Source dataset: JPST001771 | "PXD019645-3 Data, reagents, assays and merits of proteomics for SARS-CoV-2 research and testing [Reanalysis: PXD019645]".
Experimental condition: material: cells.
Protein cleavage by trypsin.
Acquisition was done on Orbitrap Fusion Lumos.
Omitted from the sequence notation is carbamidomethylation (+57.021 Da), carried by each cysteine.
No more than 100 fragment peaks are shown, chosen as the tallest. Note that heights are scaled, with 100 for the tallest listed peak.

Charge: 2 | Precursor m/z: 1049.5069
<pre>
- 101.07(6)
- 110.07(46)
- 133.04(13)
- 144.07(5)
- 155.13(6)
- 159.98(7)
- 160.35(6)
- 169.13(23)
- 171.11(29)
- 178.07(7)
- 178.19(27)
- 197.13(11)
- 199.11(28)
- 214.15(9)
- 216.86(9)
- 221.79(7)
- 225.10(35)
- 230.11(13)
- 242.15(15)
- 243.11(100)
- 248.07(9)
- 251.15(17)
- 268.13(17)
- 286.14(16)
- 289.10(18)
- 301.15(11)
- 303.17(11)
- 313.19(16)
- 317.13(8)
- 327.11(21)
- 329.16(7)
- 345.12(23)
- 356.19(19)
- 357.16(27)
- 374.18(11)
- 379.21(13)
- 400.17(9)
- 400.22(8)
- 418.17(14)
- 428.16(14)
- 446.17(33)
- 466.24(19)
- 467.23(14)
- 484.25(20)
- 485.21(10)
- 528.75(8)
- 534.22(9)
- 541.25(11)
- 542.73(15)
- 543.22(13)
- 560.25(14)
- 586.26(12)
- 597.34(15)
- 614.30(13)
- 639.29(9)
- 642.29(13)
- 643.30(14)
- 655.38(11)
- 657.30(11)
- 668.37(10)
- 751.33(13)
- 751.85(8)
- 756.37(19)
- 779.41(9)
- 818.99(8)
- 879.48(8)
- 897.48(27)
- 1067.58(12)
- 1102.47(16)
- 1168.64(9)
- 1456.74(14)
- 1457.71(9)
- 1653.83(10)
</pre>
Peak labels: {"243.11": "y2 +HS", "356.19": "y3 +I", "484.25": "y4 +Q", "597.34": "y5 +I", "668.37": "y6 +A", "897.48": "y8 +TQ", "1067.58": "y10 +AV", "1168.64": "y11 +T", "1456.74": "y13 +CQ", "199.11": "b2 +TP", "286.14": "b3 +S", "446.17": "b4 +C", "543.22": "b5 +P", "642.29": "b6 +V", "1102.47": "b10", "225.10": "y2-H2O", "466.24": "y4-H2O", "467.23": "y4-NH3", "779.41": "y7-NH3", "879.48": "y8-H2O", "268.13": "b3-H2O", "428.16": "b4-H2O", "171.11": "a2", "418.17": "a4", "614.30": "a6", "169.13": "int PV-CO", "197.13": "int PV", "214.15": "int IQ-CO", "230.11": "int QT", "242.15": "int IQ", "248.07": "int SC", "251.15": "int IH", "289.10": "int CQ", "301.15": "int QTA", "313.19": "int QAI", "327.11": "int PSC-H2O", "345.12": "int PSC", "357.16": "int CPV", "379.21": "int QIH", "400.22": "int QTAV", "485.21": "int PVCQ", "541.25": "int PSCPV", "586.26": "int PVCQT", "657.30": "int PVCQTA", "101.07": "immonium Q", "110.07": "immonium H", "133.04": "immonium C(cam)"}
Candidates, best first: {"TPSCPVCQTAVTQAIQIHS": "99%"}
PTMs: only the fixed ones
Precursor mass error: +0.4 ppm
Explained intensity: 76%
Bond coverage: 14 of 18
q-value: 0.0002
Observed mass: 2096.999 Da